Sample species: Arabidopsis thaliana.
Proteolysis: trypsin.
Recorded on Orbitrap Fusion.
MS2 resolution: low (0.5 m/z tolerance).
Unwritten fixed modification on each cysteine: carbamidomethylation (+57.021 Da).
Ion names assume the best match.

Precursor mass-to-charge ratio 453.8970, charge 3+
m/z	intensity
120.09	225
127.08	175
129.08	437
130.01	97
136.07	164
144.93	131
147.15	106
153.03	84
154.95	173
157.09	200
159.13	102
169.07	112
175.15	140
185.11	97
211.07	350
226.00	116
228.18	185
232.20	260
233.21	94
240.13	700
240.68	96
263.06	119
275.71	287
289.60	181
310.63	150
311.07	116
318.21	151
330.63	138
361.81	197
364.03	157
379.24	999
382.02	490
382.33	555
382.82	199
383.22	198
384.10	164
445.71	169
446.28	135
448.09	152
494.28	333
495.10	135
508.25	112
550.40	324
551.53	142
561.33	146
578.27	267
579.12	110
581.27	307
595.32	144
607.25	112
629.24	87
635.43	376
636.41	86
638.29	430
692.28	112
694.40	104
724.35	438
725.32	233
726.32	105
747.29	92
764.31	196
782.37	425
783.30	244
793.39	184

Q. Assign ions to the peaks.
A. 120.09 (immonium F); 157.09 (y1-H2O); 175.15 (y1); 228.18 (b2); 232.20 (y2); 240.13 (b5^2+); 318.21 (b7^2+); 361.81 (b8^2+); 379.24 (y3); 382.33 (b4); 448.09 (precursor-H2O^3+); 494.28 (y4); 495.10 (y4 isotope); 550.40 (a6); 561.33 (b6-NH3); 578.27 (b6); 579.12 (b6 isotope); 581.27 (y5); 635.43 (b7); 636.41 (b7 isotope); 638.29 (y6); 782.37 (y8); 783.30 (y8 isotope)

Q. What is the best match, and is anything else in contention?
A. ARPGPVGSGSDFGR
P(correct): 0.99
Also possible: n/a

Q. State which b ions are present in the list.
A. b2, b4, b5, b6, b7 and b8.

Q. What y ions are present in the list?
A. y1, y2, y3, y4, y5, y6 and y8.

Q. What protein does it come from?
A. Uncharacterized protein (AXX17_At3g31880, A0A178VBF3), residues 83 to 96; the same sequence is also encoded elsewhere (other genes: 4).